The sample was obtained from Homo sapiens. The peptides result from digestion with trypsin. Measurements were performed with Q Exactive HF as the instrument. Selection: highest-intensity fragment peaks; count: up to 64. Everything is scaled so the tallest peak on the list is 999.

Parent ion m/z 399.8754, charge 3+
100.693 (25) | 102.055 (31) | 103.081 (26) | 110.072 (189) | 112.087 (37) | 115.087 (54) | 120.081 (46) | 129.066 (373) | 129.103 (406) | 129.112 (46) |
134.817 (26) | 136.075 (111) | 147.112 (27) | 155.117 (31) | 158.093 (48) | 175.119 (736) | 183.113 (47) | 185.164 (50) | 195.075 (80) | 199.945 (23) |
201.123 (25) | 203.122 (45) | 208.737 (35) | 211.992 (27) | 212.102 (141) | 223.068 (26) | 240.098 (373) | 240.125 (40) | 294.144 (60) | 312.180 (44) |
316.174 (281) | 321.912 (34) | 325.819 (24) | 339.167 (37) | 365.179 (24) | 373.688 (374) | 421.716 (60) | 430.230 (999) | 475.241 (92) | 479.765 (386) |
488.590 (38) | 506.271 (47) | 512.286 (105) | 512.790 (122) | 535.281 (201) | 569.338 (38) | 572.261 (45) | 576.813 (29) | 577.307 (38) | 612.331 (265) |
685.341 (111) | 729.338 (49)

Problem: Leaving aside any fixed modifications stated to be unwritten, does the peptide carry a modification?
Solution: Yes, the peptide carries cyclisation to pyroglutamate on the N-terminus.

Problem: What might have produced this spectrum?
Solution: [Gln->pyro-Glu]-QQVLDRYHR
Est. probability: 99%
Could also be: none found

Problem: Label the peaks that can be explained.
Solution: 110.072 imm H; 112.087 imm R-NH3; 129.112 imm R; 136.075 imm Y; 158.093 y1-NH3; 175.119 y1; 212.102 a2; 223.068 b2-NH3; 240.098 b2; 312.180 y2; 316.174 y4 2+; 339.167 b3; 365.179 y5-NH3 2+; 373.688 y5 2+; 421.716 y6-NH3 2+; 430.230 y6 2+; 475.241 y3; 479.765 y7 2+; 535.281 y8-NH3 2+; 572.261 int. DRYH; 729.338 y5-NH3

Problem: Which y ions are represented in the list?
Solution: y1, y2, y3, y4, y5, y6 and y7.

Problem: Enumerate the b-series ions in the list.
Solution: b2 and b3.

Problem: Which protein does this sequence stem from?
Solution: Spectrin alpha chain, non-erythrocytic 1 (SPTAN1, Q13813), residues 20 to 28.

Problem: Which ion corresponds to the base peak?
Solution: What appears at m/z 430.230 is y6 2+, namely the last 6 residues (LDRYHR), charge 2+.